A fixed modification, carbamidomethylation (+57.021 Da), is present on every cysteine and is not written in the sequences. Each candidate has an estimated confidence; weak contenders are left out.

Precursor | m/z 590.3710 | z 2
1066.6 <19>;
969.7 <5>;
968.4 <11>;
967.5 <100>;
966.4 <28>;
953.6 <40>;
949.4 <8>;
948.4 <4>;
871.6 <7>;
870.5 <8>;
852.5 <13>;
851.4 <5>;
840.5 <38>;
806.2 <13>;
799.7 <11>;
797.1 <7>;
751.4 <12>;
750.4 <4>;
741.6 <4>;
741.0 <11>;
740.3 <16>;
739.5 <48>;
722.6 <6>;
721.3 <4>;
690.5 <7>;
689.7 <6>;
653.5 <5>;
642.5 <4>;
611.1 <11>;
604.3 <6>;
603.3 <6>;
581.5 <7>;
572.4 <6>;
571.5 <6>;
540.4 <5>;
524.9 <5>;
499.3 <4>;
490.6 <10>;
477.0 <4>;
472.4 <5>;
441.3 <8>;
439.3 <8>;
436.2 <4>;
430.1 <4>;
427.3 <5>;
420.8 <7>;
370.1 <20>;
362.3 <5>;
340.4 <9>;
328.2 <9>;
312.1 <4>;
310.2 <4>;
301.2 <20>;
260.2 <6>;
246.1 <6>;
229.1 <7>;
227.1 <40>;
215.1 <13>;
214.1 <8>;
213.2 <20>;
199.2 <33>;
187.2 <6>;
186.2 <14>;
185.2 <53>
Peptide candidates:
1. LLITPVLEPGK (99%)
Mods: none; Precursor mass error: -0.0 ppm; Bond coverage: 7 of 10; Source protein: Lysosomal alpha-glucosidase (Gaa, P70699); Cleavage: one end was not made by the enzyme; Order taken from the database: V6-L7, P9-K11
Assignments:
301.2 → y3
430.1 → y4
642.5 → y6
739.5 → y7
370.1 → y7 2+
840.5 → y8
420.8 → y8 2+
953.6 → y9
1066.6 → y10
227.1 → b2
340.4 → b3
441.3 → b4
750.4 → b7
199.2 → a2
581.5 → precursor-H2O 2+
740.3 → y7 13C

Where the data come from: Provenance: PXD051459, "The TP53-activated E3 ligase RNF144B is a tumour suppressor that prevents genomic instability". Sampled organism(s): Mus musculus. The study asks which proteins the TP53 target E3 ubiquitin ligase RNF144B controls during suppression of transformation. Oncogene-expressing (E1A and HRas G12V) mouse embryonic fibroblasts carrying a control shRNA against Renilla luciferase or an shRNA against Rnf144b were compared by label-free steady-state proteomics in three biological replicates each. Experimental condition: material: oncogene-expressing (E1A, HRas G12V) mouse embryonic fibroblasts; genotype: control shRNA (Renilla); medium: DMEM with 10% FBS. The digest was prepared with trypsin. The instrument in this experiment was Orbitrap Eclipse; ions were fragmented by HCD. The fragment scans are low resolution (about ±0.5 m/z).